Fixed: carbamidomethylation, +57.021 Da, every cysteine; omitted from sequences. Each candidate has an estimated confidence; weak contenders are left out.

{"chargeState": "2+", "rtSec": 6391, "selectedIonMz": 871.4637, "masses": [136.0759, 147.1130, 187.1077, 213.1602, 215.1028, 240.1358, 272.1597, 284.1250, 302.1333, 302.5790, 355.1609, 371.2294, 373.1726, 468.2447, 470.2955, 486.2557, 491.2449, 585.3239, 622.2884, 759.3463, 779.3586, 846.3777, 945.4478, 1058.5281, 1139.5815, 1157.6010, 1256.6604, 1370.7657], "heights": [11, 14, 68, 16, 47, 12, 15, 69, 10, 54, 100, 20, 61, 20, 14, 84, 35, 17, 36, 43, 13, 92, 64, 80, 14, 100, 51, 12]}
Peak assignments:
  147.1130 y1
  491.2449 y4
  622.2884 y5
  759.3463 y6
  846.3777 y7
  945.4478 y8
  1058.5281 y9
  1157.6010 y10
  1256.6604 y11
  215.1028 b2
  302.1333 b3
  373.1726 b4
  486.2557 b5
  585.3239 b6
  1139.5815 y10-H2O
  284.1250 b3-H2O
  355.1609 b4-H2O
  468.2447 b5-H2O
  187.1077 a2
  213.1602 internal-LV
  272.1597 internal-SAL
  371.2294 internal-VSAL
Best hit: DVSALVVLVSHMDQTK, probability 99%
Modified residues: none
Chemical formula: C75H128N20O25S
Error: +2.8 ppm
Cleavages seen: 12 of 15
Protein: D-tagatose-1,6-bisphosphate aldolase subunit gatY (KK1_011726, A0A151TEK4)
Residues: 2-17
Neutral mass: 1740.913 Da
Specificity: one end was not made by the enzyme
Residues the ladder does not order: D1-V2, D13-T15

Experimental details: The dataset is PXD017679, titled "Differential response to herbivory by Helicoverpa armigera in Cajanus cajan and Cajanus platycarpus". In terms of species, the sample is from Cajanus cajan. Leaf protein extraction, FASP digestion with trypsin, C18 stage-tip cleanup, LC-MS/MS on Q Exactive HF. Recorded for this sample: material: leaf. Peptides were produced with trypsin as the protease. The mass spectrometer was Q Exactive HF.